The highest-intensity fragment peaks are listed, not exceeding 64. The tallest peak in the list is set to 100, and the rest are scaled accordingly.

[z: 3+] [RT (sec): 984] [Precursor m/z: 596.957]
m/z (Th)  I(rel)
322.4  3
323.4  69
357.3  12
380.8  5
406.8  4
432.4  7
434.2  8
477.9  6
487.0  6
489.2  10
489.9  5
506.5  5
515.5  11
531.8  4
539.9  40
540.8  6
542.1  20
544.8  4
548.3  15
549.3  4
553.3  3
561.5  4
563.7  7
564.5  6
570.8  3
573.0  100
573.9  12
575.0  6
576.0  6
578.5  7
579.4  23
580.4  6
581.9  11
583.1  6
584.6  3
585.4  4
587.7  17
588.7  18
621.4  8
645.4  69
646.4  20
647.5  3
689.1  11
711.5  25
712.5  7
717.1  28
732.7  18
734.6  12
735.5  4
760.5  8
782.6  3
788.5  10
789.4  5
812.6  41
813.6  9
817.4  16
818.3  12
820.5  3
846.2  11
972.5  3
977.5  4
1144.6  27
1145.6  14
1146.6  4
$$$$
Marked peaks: y4 (548.3), y5 +P (645.4), y5²⁺ (323.4), y6 +D (760.5), y6²⁺ (380.8), y7 +G (817.4), y8 +C[+57.0215] (977.5), y8²⁺ (489.2), y9²⁺ +T (539.9), y13²⁺ (717.1), b3 +KVE (357.3), b7 (711.5), b8²⁺ +T (406.8), b9 +C[+57.0215] (972.5), b9²⁺ (487.0), b10²⁺ +G (515.5), b11 +D (1144.6), b11²⁺ (573.0), b12²⁺ +P (621.4), b14²⁺ +PE (734.6), b15³⁺ +R (542.1), y3-NH3 (434.2), b15²⁺ or b8 (812.6), y4 iso1 (549.3), y5 iso1 (646.4), b7 iso1 (712.5), b11 iso1 (1145.6)
Top candidate: KVEPSGITC[+57.0215]GDPPERF
Probability: 99%
Runners-up: nothing close
PTMs: carbamidomethylation on C9; Calculated mass: 1787.8512 Da; Intensity explained: 68%; Cleavages seen: 9 of 15; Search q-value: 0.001; Source protein: Netrin-G2 (NTNG2, Q96CW9); Residues: 53-68; Taxon: Homo sapiens; Observed mass: 1787.849 Da; Peptide ends: one end was not made by the enzyme

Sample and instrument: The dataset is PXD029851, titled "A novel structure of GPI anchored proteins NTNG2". The sample was taken from Homo sapiens. Recorded for this sample: strain: Expi293F; material: purified protein from PI-PLC-released cell supernatant; genotype: transient expression of HA-NTNG2; extract: HA affinity purification, in-gel chymotrypsin digest. Protein digestion was performed with chymotrypsin. What were the spectra measured on? LTQ Orbitrap Velos. Fragment m/z values are accurate only to about 0.5.